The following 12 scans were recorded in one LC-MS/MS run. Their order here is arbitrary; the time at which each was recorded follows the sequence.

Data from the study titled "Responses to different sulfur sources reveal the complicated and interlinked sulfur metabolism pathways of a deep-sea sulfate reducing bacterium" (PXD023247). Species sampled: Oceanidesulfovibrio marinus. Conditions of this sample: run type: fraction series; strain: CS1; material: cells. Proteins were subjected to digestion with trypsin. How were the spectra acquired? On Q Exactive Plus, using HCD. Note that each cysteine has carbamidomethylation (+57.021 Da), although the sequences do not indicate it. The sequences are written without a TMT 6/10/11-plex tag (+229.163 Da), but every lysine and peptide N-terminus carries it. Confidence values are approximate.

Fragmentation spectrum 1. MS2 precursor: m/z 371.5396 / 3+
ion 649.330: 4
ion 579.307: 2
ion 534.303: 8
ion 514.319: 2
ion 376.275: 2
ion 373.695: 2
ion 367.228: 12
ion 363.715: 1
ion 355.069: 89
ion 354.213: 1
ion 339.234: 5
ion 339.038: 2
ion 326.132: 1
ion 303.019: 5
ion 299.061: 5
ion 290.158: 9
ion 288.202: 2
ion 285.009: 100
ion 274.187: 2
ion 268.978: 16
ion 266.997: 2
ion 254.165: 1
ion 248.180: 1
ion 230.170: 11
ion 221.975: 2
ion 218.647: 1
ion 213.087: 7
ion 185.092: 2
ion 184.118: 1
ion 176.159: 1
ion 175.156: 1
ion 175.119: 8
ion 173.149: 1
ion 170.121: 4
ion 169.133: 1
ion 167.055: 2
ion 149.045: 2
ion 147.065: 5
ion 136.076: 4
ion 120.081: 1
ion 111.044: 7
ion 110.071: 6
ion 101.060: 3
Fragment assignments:
* 175.119 = y1
* 274.187 = y2
* 534.303 = y4
* 649.330 = y5
* 373.695 = y6++
* 367.228 = b1
* 184.118 = b1++
* 579.307 = b3
* 290.158 = b3++
* 354.213 = y3-NH3
* 339.234 = a1
* 110.071 = imm(H)
* 136.076 = imm(Y)
* 230.170 = whole tag
ID: HPDYPVR
Posterior probability: 98%
Retention time: 10.8 min

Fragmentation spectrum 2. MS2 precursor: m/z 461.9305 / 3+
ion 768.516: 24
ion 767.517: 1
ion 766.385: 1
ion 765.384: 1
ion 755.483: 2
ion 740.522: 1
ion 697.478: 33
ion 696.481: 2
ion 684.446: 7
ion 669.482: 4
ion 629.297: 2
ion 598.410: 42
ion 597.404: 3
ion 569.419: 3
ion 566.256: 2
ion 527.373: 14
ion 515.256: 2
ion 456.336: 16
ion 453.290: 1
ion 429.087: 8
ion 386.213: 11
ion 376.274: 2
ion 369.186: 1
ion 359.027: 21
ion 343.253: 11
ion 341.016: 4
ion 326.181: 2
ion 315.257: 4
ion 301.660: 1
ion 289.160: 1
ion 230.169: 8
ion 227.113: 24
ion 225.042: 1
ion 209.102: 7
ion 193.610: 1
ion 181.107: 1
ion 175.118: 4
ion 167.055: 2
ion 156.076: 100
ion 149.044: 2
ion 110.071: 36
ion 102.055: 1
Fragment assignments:
* 175.118 = y1
* 289.160 = y2
* 386.213 = y3
* 193.610 = y3++
* 515.256 = y4
* 629.297 = y5
* 343.253 = b1
* 456.336 = b2
* 569.419 = b3
* 684.446 = b4
* 755.483 = b5
* 369.186 = y3-NH3
* 315.257 = a1
* 102.055 = imm(E)
* 230.169 = whole tag
ID: LLLDANEPNR
Posterior probability: 99%
Retention time: 33.7 min

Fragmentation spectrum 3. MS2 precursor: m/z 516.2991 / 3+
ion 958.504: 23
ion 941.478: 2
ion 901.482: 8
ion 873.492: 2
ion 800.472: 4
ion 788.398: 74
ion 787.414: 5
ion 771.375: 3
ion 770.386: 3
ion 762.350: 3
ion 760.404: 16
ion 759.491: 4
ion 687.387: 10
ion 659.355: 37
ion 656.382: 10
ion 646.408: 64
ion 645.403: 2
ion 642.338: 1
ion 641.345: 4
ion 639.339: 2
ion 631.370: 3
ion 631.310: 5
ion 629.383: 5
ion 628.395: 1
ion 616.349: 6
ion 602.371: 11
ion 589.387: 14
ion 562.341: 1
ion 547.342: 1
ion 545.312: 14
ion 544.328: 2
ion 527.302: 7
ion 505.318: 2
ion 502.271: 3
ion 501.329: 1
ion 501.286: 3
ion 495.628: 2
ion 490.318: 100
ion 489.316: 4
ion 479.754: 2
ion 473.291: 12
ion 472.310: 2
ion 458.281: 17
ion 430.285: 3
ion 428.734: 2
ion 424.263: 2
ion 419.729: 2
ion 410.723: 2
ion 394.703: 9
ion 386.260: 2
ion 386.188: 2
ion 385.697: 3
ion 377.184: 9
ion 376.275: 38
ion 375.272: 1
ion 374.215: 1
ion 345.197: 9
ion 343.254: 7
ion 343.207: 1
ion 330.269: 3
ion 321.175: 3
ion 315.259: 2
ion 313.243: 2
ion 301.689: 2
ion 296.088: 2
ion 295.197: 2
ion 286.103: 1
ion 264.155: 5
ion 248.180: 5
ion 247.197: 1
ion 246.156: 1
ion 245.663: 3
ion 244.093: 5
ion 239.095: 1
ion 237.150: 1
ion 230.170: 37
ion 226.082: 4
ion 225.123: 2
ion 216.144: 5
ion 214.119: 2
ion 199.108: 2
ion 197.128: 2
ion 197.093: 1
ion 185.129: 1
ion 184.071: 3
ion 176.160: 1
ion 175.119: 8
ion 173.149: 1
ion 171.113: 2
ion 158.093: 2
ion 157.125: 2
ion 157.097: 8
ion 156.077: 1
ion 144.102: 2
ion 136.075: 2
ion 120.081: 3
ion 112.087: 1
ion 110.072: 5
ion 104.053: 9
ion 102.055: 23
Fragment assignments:
* 376.275 = y1
* 490.318 = y2
* 245.663 = y2++
* 589.387 = y3
* 295.197 = y3++
* 646.408 = y4
* 759.491 = y5
* 345.197 = b1
* 458.281 = b2
* 545.312 = b3
* 659.355 = b4
* 788.398 = b5
* 901.482 = b6
* 958.504 = b7
* 472.310 = y2-H2O
* 473.291 = y2-NH3
* 237.150 = y2-NH3++
* 628.395 = y4-H2O
* 629.383 = y4-NH3
* 527.302 = b3-H2O
* 641.345 = b4-H2O
* 770.386 = b5-H2O
* 771.375 = b5-NH3
* 941.478 = b7-NH3
* 430.285 = a2
* 760.404 = a5
* 873.492 = a6
* 157.097 = int GV
* 171.113 = int LG
* 214.119 = int VN
* 226.082 = int NE-H2O
* 244.093 = int NE
* 102.055 = imm(E)
* 230.170 = whole tag
ID: DLSNELGVNK
Posterior probability: 99%
Retention time: 32.0 min

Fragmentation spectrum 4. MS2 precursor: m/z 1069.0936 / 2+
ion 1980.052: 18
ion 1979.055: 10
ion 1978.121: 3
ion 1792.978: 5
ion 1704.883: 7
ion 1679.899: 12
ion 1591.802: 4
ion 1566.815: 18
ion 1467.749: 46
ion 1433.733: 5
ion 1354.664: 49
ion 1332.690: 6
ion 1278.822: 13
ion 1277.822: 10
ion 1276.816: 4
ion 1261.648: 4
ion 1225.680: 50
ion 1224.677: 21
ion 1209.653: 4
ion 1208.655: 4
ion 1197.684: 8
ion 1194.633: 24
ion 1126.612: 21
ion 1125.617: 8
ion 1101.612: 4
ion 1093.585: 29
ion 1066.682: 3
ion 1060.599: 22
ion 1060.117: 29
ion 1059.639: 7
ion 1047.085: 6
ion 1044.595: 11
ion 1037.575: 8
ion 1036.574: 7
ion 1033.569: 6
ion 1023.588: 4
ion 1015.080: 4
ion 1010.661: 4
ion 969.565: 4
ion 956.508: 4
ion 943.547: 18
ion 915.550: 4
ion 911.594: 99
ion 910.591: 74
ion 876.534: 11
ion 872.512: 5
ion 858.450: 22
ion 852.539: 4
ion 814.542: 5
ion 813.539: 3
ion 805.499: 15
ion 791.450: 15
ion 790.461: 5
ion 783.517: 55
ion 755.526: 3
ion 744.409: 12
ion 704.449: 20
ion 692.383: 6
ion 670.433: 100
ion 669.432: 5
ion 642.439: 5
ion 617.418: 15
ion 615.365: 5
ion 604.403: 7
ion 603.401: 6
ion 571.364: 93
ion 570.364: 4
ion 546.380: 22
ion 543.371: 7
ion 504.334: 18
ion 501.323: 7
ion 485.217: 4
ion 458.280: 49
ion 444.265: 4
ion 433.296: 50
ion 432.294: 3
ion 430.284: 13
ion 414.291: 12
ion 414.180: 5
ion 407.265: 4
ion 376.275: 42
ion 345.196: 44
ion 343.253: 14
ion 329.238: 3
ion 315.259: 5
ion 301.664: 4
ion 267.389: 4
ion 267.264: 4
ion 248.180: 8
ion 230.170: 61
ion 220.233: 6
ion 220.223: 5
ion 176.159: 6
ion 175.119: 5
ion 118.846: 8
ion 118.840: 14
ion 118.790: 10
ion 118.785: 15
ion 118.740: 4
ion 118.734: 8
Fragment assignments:
* 376.275 = y1
* 433.296 = y2
* 546.380 = y3
* 617.418 = y4
* 704.449 = y5
* 805.499 = y6
* 876.534 = y7
* 1093.585 = y9
* 1194.633 = y10
* 1354.664 = y11
* 1467.749 = y12
* 1566.815 = y13
* 1679.899 = y14
* 1792.978 = y15
* 345.196 = b1
* 458.280 = b2
* 571.364 = b3
* 670.433 = b4
* 783.517 = b5
* 943.547 = b6
* 1044.595 = b7
* 1101.612 = b8
* 1261.648 = b9
* 1332.690 = b10
* 1433.733 = b11
* 1591.802 = b13
* 1704.883 = b14
* 430.284 = a2
* 543.371 = a3
* 642.439 = a4
* 755.526 = a5
* 915.550 = a6
* 230.170 = whole tag
ID: DILVLCTGCATSALGK
Posterior probability: 99%
Retention time: 49.0 min

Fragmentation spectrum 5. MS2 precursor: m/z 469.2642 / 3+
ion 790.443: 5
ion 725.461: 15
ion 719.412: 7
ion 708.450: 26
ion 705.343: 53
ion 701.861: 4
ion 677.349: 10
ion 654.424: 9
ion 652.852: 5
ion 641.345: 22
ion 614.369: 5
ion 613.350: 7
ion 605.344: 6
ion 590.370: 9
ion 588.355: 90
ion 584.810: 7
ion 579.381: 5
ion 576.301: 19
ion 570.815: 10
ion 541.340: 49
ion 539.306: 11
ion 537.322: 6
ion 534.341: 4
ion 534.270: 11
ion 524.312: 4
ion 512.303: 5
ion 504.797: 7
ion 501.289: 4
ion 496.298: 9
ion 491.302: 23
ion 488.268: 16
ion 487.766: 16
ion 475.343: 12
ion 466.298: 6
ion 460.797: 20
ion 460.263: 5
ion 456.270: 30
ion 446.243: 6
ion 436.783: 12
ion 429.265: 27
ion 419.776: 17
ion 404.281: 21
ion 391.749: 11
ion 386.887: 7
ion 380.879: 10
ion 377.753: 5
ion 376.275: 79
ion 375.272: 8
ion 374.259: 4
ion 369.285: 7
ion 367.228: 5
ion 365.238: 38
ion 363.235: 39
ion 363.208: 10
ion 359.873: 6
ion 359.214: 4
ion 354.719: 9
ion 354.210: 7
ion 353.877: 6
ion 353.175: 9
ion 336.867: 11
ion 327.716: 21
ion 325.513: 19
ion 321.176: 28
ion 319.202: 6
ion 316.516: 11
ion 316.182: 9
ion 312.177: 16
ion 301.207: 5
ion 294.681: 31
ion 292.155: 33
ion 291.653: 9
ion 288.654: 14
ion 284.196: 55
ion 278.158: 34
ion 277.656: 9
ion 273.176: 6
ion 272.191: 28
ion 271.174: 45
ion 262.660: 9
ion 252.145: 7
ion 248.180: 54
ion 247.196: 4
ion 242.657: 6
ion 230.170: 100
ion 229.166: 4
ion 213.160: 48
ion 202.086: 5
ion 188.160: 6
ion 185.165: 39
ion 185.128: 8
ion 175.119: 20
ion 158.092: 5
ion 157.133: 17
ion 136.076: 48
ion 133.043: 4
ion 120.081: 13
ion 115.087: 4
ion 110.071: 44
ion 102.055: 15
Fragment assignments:
* 376.275 = y1
* 491.302 = y2
* 588.355 = y3
* 294.681 = y3++
* 301.207 = b1
* 429.265 = b3
* 576.301 = b4
* 705.343 = b5
* 512.303 = b4-CH4SO
* 641.345 = b5-CH4SO
* 677.349 = a5
* 102.055 = imm(E)
* 230.170 = whole tag
ID: AAGM[Oxidation]ELPDK
Posterior probability: 99%
Retention time: 22.5 min

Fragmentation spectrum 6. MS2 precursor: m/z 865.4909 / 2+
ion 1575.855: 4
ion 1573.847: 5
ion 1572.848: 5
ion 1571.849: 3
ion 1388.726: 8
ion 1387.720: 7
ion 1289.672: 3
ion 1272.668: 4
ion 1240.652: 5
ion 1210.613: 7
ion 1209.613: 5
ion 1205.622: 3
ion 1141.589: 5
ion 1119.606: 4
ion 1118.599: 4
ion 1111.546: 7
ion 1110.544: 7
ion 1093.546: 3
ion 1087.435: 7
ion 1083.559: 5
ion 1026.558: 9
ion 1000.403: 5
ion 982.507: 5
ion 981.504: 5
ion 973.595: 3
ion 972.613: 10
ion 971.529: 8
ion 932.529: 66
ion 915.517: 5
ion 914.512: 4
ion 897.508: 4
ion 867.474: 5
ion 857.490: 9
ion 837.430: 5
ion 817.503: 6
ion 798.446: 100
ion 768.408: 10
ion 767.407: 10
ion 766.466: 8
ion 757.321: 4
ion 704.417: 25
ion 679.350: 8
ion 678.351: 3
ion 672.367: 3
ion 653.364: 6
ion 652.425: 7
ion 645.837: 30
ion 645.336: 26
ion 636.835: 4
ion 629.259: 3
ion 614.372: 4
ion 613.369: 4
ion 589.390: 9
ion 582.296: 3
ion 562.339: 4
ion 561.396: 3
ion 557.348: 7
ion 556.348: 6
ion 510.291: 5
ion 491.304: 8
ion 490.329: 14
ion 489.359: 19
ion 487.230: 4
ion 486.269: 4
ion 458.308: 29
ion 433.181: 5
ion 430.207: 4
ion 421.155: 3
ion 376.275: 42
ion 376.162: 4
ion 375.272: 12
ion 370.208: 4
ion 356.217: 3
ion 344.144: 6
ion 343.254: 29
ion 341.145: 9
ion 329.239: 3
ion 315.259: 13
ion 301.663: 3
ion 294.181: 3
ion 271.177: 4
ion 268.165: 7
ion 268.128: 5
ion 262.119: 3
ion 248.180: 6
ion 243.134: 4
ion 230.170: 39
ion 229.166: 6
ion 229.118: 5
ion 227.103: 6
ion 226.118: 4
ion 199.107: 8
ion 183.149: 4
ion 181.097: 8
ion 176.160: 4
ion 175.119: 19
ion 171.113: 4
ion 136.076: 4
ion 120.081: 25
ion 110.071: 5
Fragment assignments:
* 175.119 = y1
* 458.308 = y4
* 798.446 = y7
* 1026.558 = y9
* 1141.589 = y10
* 1240.652 = y11
* 1387.720 = y12
* 343.254 = b1
* 589.390 = b3
* 704.417 = b4
* 817.503 = b5
* 932.529 = b6
* 1272.668 = b9
* 271.177 = y2-NH3
* 914.512 = b6-H2O
* 315.259 = a1
* 561.396 = a3
* 171.113 = int AV
* 226.118 = int PQ
* 229.118 = int DI
* 341.145 = int DPQ
* 344.144 = int DID
* 120.081 = imm(F)
* 230.170 = whole tag
* 1388.726 = y12 iso1
ID: LFVDIDPQDAVIR
Posterior probability: 99%
Retention time: 53.6 min

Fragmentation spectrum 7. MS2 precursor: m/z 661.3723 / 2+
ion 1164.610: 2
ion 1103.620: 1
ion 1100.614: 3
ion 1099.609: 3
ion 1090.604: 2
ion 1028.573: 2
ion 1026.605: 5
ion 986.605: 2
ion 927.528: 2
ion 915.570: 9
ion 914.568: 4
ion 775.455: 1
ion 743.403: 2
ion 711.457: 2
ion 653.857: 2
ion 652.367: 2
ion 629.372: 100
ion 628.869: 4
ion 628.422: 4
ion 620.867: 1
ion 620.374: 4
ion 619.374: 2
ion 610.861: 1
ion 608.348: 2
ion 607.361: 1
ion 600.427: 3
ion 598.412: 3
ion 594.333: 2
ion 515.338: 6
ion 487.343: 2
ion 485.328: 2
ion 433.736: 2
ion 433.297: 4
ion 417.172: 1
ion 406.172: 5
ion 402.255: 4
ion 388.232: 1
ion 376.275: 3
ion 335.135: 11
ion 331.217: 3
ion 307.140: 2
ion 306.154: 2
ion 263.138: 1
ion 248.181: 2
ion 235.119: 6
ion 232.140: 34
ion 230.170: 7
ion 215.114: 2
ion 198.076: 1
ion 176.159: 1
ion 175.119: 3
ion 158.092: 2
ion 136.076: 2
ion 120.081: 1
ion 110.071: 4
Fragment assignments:
* 175.119 = y1
* 232.140 = y2
* 331.217 = b1
* 402.255 = b2
* 515.338 = b3
* 628.422 = b4
* 775.455 = b5
* 1090.604 = b8
* 158.092 = y1-NH3
* 215.114 = y2-NH3
* 417.172 = y4-NH3
* 743.403 = y7-CH4SO
* 927.528 = y9-CH4SO
* 711.457 = b5-CH4SO
* 1026.605 = b8-CH4SO
* 487.343 = a3
* 600.427 = a4
* 629.372 = prec-CH4SO++
* 652.367 = prec-H2O++
* 230.170 = whole tag
ID: TAIIM[Oxidation]LSDGR
Posterior probability: 99%
Retention time: 35.3 min

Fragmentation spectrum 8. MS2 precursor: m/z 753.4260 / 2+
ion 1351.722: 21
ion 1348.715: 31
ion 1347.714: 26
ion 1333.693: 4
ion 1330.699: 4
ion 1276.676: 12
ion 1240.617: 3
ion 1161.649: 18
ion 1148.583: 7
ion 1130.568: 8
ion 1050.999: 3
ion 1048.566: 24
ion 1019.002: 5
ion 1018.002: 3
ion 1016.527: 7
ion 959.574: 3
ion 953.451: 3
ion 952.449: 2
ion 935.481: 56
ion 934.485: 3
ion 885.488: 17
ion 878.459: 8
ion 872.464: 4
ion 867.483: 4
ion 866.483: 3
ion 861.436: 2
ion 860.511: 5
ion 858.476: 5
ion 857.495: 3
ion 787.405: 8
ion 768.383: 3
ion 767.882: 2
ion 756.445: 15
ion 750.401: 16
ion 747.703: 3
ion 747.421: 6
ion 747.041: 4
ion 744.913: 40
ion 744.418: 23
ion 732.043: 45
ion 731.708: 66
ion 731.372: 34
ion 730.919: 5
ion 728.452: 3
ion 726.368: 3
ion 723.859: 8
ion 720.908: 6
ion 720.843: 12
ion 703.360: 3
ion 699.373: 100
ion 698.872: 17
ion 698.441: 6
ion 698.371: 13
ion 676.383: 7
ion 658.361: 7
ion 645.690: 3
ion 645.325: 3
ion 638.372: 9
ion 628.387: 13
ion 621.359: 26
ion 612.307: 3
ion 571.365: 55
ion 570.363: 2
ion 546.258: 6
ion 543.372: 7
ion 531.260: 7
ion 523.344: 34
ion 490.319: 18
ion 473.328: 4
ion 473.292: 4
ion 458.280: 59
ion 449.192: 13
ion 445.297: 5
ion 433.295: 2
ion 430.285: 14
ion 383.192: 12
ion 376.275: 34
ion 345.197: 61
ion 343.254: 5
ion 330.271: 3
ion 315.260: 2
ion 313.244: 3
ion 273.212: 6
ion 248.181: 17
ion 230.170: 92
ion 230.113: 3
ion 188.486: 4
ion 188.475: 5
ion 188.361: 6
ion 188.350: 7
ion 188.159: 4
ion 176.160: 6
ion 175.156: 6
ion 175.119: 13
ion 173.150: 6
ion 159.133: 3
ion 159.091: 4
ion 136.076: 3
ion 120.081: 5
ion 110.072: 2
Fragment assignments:
* 376.275 = y1
* 490.319 = y2
* 621.359 = y3
* 750.401 = y4
* 878.459 = y5
* 935.481 = y6
* 1048.566 = y7
* 1161.649 = y8
* 345.197 = b1
* 458.280 = b2
* 571.365 = b3
* 628.387 = b4
* 756.445 = b5
* 885.488 = b6
* 1016.527 = b7
* 1130.568 = b8
* 473.292 = y2-NH3
* 861.436 = y5-NH3
* 867.483 = b6-H2O
* 430.285 = a2
* 543.372 = a3
* 728.452 = a5
* 857.495 = a6
* 744.418 = prec-H2O++
* 744.913 = prec-NH3++
* 230.170 = whole tag
ID: DLIGQEMNK
Posterior probability: 99%
Retention time: 32.1 min

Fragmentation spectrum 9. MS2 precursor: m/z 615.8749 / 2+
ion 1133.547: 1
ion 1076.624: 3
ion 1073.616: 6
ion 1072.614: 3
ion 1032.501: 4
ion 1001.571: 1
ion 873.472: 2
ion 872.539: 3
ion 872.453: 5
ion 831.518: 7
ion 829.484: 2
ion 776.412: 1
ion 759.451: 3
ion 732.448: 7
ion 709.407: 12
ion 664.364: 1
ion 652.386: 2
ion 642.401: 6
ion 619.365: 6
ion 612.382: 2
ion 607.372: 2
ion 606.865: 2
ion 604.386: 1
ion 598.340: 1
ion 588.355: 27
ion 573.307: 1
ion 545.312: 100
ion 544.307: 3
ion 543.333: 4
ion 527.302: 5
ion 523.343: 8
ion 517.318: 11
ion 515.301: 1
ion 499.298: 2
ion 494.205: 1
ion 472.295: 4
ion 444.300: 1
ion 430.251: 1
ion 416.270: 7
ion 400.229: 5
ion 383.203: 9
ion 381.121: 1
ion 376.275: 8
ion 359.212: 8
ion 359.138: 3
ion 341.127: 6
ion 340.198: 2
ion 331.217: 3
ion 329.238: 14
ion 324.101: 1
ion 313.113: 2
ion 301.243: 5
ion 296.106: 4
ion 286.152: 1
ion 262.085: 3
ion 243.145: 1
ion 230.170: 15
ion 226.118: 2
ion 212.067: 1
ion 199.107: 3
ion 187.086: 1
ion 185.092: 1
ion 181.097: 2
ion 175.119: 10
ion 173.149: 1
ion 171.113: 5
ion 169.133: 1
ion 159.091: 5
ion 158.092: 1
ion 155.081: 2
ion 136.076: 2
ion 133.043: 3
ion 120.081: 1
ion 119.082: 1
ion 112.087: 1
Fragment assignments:
* 175.119 = y1
* 400.229 = y4
* 499.298 = y5
* 612.382 = y6
* 759.451 = y7
* 872.539 = y8
* 359.212 = b1
* 472.295 = b2
* 619.365 = b3
* 732.448 = b4
* 831.518 = b5
* 158.092 = y1-NH3
* 286.152 = y3-NH3
* 383.203 = y4-NH3
* 331.217 = a1
* 444.300 = a2
* 606.865 = prec-H2O++
* 112.087 = imm(R-NH3)
* 120.081 = imm(F)
* 230.170 = whole tag
* 607.372 = prec-H2O++ iso1
ID: ELFIVPGAR
Posterior probability: 99%
Retention time: 43.8 min

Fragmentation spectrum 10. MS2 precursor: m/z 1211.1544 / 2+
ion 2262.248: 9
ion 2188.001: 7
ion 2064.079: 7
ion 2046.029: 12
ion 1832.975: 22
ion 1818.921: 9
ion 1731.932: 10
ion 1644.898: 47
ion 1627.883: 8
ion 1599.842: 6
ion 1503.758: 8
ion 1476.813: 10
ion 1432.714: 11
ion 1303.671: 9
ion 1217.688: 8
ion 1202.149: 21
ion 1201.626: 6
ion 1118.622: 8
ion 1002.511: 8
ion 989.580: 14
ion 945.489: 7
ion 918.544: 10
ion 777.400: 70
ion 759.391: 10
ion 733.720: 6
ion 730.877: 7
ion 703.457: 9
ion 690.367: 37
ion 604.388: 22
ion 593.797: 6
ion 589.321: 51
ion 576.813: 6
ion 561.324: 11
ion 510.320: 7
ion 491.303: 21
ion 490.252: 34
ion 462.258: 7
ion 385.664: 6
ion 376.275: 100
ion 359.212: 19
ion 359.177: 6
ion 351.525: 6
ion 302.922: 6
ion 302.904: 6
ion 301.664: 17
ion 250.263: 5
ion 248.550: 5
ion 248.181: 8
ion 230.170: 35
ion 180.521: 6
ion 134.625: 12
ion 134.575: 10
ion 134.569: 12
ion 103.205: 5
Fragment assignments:
* 376.275 = y1
* 491.303 = y2
* 604.388 = y3
* 703.457 = y4
* 918.544 = y6
* 989.580 = y7
* 1118.622 = y8
* 1217.688 = y9
* 1476.813 = y12
* 1644.898 = y14
* 1731.932 = y15
* 1832.975 = y16
* 359.212 = b1
* 490.252 = b2
* 589.321 = b3
* 690.367 = b4
* 777.400 = b5
* 945.489 = b7
* 1002.511 = b8
* 1303.671 = b11
* 1432.714 = b12
* 1503.758 = b13
* 2046.029 = b18
* 1627.883 = y14-NH3
* 759.391 = b5-H2O
* 462.258 = a2
* 561.324 = a3
* 1202.149 = prec-H2O++
* 230.170 = whole tag
ID: EMVTSPAGTTVEATNVLDK
Posterior probability: 99%
Retention time: 41.4 min

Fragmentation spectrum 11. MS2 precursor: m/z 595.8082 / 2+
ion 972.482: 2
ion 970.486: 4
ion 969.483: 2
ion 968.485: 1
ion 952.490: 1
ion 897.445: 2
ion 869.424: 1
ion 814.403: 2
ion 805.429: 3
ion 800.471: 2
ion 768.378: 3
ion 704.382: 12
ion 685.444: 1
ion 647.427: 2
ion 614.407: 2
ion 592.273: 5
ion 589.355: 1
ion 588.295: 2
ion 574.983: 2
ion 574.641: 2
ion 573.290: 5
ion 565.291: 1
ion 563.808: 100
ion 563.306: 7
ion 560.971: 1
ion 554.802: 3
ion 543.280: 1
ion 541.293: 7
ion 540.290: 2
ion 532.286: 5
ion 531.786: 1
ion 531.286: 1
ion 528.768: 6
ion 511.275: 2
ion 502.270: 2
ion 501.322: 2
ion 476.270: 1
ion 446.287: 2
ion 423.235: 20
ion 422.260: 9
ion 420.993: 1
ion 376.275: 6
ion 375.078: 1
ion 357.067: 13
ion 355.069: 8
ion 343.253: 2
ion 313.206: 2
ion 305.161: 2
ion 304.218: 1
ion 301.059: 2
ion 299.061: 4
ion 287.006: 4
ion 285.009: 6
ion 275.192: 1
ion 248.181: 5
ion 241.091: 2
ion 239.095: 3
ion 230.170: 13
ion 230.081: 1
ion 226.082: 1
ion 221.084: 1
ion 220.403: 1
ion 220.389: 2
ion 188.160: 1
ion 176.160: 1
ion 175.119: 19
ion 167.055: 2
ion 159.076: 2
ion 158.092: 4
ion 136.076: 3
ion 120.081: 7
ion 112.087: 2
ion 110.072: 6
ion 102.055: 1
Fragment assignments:
* 175.119 = y1
* 423.235 = y3
* 814.403 = y6
* 768.378 = b4
* 869.424 = b5
* 158.092 = y1-NH3
* 305.161 = y2-NH3
* 476.270 = b2-CH4SO
* 589.355 = b3-CH4SO
* 704.382 = b4-CH4SO
* 805.429 = b5-CH4SO
* 952.490 = b6-CH4SO
* 563.808 = prec-CH4SO++
* 112.087 = imm(R-NH3)
* 120.081 = imm(F)
* 136.076 = imm(Y)
* 230.170 = whole tag
ID: M[Oxidation]YLDTFR
Posterior probability: 98%
Retention time: 30.6 min

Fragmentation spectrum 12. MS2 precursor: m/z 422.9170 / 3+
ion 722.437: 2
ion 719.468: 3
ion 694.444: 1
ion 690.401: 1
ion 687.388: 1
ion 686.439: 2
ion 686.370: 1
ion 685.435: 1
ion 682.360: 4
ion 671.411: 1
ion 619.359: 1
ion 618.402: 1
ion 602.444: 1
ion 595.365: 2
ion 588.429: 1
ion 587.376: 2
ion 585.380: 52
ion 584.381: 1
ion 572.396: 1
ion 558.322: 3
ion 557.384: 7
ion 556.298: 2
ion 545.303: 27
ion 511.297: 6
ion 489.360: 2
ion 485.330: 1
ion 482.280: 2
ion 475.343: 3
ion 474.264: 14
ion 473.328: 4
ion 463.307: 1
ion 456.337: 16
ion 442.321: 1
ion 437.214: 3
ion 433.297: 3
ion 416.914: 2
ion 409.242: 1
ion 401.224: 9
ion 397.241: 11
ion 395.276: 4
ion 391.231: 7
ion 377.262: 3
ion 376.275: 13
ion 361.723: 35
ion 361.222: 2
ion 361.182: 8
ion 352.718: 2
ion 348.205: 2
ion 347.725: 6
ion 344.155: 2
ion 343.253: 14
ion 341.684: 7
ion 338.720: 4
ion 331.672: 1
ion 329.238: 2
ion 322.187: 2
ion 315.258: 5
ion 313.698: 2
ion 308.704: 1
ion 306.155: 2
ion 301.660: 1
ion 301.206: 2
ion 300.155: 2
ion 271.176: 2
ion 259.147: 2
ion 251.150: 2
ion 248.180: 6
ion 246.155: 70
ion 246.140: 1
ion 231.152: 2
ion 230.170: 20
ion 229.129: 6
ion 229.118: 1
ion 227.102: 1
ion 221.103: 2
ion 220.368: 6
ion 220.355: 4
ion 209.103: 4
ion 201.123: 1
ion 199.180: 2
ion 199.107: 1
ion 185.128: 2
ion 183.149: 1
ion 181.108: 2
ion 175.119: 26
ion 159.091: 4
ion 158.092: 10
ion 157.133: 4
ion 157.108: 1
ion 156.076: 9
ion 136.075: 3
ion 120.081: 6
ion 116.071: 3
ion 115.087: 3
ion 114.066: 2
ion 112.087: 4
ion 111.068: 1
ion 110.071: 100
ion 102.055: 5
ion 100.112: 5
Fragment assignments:
* 175.119 = y1
* 246.155 = y2
* 361.182 = y3
* 474.264 = y4
* 545.303 = y5
* 682.360 = y6
* 341.684 = y6++
* 343.253 = b1
* 456.337 = b2
* 585.380 = b3
* 722.437 = b4
* 361.723 = b4++
* 397.241 = b5++
* 511.297 = b7++
* 157.108 = y1-H2O
* 158.092 = y1-NH3
* 229.129 = y2-NH3
* 344.155 = y3-NH3
* 352.718 = b4-H2O++
* 315.258 = a1
* 557.384 = a3
* 694.444 = a4
* 416.914 = prec-H2O+++
* 157.133 = int AL-CO
* 181.108 = int HA-CO
* 185.128 = int AL
* 201.123 = int LD-CO
* 209.103 = int HA
* 229.118 = int LD
* 300.155 = int ALD
* 322.187 = int HAL
* 437.214 = int HALD
* 102.055 = imm(E)
* 110.071 = imm(H)
* 112.087 = imm(R-NH3)
* 230.170 = whole tag
ID: ILEHALDAR
Posterior probability: 99%
Retention time: 29.4 min